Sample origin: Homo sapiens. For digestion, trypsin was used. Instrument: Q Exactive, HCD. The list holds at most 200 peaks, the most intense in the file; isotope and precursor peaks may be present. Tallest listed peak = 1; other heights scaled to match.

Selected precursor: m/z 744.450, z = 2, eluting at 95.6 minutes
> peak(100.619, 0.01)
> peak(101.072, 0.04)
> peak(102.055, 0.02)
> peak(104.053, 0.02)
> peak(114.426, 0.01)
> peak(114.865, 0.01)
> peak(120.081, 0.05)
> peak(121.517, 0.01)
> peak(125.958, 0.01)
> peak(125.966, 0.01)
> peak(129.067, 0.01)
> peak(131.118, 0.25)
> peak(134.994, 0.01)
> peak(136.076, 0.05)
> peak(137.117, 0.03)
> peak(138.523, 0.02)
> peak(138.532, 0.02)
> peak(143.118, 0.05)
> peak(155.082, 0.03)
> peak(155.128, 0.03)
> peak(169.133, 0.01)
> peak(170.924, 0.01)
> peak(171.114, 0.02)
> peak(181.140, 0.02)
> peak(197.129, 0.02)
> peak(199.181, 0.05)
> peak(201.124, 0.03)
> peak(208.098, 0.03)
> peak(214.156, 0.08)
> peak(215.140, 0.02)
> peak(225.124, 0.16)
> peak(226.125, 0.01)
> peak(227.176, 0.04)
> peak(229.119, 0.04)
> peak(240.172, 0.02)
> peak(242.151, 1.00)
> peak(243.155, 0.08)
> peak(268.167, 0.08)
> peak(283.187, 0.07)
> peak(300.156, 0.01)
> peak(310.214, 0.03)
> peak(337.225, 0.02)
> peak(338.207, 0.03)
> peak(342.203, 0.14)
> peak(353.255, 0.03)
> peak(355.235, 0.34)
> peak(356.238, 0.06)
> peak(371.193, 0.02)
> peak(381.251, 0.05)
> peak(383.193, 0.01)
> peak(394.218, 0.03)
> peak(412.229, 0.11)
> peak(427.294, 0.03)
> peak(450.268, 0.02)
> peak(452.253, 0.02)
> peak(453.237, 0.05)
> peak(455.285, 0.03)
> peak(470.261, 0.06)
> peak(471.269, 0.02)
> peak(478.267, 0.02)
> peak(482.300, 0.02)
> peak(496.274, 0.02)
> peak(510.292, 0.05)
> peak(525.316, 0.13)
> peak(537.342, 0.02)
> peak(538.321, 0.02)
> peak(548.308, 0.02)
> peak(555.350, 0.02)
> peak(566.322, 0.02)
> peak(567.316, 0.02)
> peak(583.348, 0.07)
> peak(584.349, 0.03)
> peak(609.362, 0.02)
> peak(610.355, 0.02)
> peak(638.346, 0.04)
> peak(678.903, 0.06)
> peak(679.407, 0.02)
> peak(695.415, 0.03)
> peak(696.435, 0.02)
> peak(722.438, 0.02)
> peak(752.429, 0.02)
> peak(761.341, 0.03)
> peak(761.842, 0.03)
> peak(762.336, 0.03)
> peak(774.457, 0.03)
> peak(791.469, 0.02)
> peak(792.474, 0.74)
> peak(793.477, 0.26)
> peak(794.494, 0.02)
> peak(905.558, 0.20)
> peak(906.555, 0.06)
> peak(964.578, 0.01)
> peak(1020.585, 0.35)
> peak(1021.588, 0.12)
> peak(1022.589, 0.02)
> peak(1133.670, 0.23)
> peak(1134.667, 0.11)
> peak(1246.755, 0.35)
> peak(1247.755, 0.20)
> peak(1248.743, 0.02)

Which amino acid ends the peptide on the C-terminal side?
K, that is, lysine.

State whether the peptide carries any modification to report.
Yes. To be listed: a heavy SILAC label on K14.

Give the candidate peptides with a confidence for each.
1. IQLLDLPGIIEGAK(+8)	near certain

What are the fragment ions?
155.128: y1, 283.187: y3, 412.229: y4, 525.316: y5, 695.415: y7, 792.474: y8, 905.558: y9, 1020.585: y10, 1133.670: y11, 1246.755: y12, 242.151: b2, 355.235: b3, 583.348: b5, 696.435: b6, 137.117: y1-18, 394.218: y4-18, 774.457: y8-18, 678.903: y13-18^2+, 225.124: b2-17, 337.225: b3-18, 338.207: b3-17, 566.322: b5-17, 214.156: a2, 555.350: a5, 129.067: int(GA), 143.118: int(GI-28), 155.082: int(PG), 171.114: int(GI), 199.181: int(LL-28), 201.124: int(LD-28), 227.176: int(LL), 229.119: int(LD), 268.167: int(LPG), 300.156: int(IEG), 342.203: int(LLD), 371.193: int(IEGA), 381.251: int(LPGI), 383.193: int(DLPG), 455.285: int(LLDL), 470.261: int(QLLD), 510.292: int(PGIIE), 567.316: int(PGIIEG), 101.072: imm Q, 102.055: imm E, 226.125: b2-17 iso1, 243.155: b2 iso1, 356.238: b3 iso1, 584.349: b5 iso1, 679.407: y13-18^2+ iso1, 793.477: y8 iso1, 906.555: y9 iso1, 1021.588: y10 iso1, 1022.589: y10 iso2, 1134.667: y11 iso1, 1247.755: y12 iso1

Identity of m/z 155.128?
m/z: 155.128 | Ion: y1 | Description: the last residue (K), charge 1+